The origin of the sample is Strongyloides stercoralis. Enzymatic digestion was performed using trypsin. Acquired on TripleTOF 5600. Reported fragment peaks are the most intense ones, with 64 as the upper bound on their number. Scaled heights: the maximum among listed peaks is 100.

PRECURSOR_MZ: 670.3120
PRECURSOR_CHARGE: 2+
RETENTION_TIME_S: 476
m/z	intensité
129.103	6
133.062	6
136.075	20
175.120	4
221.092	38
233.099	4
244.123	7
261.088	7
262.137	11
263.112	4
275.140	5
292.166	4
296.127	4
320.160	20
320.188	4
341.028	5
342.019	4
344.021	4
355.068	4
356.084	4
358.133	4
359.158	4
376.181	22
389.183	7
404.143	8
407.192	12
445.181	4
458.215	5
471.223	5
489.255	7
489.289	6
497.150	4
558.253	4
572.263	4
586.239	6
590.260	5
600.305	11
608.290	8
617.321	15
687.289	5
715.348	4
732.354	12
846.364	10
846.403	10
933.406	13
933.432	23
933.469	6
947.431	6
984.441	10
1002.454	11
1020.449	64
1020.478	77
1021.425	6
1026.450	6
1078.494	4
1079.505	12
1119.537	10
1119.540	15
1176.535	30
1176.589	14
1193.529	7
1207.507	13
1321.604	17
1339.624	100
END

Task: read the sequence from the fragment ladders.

The precursor ion (m/z 670.3120, charge 2+) has a neutral mass of 1338.609 Da.

Start at 19.018 (water plus a proton) and follow the y series from the C-terminus:
y2 262.137: +243.119 = a gap that fits D + K, or G + W, or R + S (order open)
y3 376.181: +114.044 = N
y5 617.321: +241.140 = a gap that fits L/I + Q (order open)
y6 732.354: +115.033 = D
y7 846.403: +114.049 = N
y8 933.432: +87.029 = S
y9 1020.449: +87.017 = S
y10 1119.537: +99.088 = V
Beyond the last y ion, up to the whole peptide (MH+): 220.08 = a gap that fits G + Y (order open)

Take a proton (1.007) as the start and read the b series from the N-terminus:
b2 221.092: +220.085 = a gap that fits G + Y (order open)
b3 320.160: +99.068 = V
b4 407.192: +87.032 = S
b(n) 1078.494: +671.302 = residues not identified by this step
b(n) 1193.529: +115.035 = D
What remains between the final b ion and the whole peptide (MH+, less water)? 128.08 = K

Partial sequence: <gap 220.085>VSSND<gap 241.140>NDK.

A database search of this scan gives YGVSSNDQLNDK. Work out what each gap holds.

YG accounts for the 220.085 gap (calc. 220.085).
QL accounts for the 241.140 gap (calc. 241.143).
Total: 1338.605 Da calculated, 1338.609 Da from the precursor.

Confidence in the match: 99%
Interpreted peaks: 262.137 [y2]; 376.181 [y3]; 617.321 [y5]; 732.354 [y6]; 846.403 [y7]; 933.432 [y8]; 1020.449 [y9]; 1119.537 [y10]; 1176.535 [y11]; 221.092 [b2]; 320.160 [b3]; 407.192 [b4]; 1078.494 [b10]; 1193.529 [b11]; 129.103 [y1-H2O]; 359.158 [y3-NH3]; 600.305 [y5-NH3]; 458.215 [y8-H2O++]; 1002.454 [y9-H2O]; 389.183 [b4-H2O]; 590.260 [b6-H2O]; 292.166 [a3]; 358.133 [internal NDQ]; 404.143 [internal SSND]; 471.223 [internal NDQL]; 136.075 [imm. Y]